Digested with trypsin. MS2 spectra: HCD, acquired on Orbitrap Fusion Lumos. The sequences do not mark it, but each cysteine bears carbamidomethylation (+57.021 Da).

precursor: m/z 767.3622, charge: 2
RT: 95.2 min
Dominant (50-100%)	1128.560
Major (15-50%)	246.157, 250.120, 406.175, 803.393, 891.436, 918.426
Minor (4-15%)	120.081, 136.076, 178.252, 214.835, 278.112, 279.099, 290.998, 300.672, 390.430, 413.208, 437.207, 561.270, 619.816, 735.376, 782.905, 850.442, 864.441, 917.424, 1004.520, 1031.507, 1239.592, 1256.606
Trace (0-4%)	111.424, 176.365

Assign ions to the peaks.
mz,ion
1128.560,y10
250.120,a2
918.426,y8
406.175,b3
246.157,y2
803.393,y7
136.076,Y immonium
1239.592,y11-NH3
1031.507,y9
561.270,y5
278.112,b2

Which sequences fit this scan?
{"NYQPIDLEAEDAR": "near certain"}